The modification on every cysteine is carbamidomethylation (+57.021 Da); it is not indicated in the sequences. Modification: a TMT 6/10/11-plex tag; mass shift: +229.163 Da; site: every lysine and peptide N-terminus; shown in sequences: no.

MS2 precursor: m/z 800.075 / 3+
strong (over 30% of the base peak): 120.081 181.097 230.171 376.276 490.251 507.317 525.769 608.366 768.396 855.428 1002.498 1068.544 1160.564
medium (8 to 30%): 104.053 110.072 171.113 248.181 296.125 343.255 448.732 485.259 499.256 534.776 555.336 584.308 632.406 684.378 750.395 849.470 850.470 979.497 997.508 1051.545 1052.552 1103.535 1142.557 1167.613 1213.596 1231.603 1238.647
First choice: LPDEDPTAVAGTFSCTMK
Certainty: 0.99
Alternative assignments: -
Calculated mass: 2397.1962 Da
Share of listed intensity explained: 65%
Bonds covered: 14 of 17
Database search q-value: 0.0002
Ion assignments:
y5: 855.428
y1: 376.276
b8: 1068.544
y2: 507.317
y4: 768.396
y3: 608.366
tag ion: 230.171
Imm-F: 120.081
y8: 1160.564
y6: 1002.498
b9: 1167.613
b1: 343.255
y9: 1231.603
b4: 684.378
b7-H2O: 979.497
b10: 1238.647
b7: 997.508
y8-H2O: 1142.557
int AV: 171.113
y9-H2O: 1213.596
b3: 555.336
Imm-M: 104.053
y7: 1103.535

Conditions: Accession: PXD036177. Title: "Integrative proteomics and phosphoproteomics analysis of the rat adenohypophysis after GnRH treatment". The biological material was derived from Rattus norvegicus. The sample: material: adenohypophysis; multiplexed conditions: negative control and GnRH (gonadorelin) treated. Protein cleavage by trypsin. Mass spectrometer: Q Exactive HF. Fragmentation method: HCD.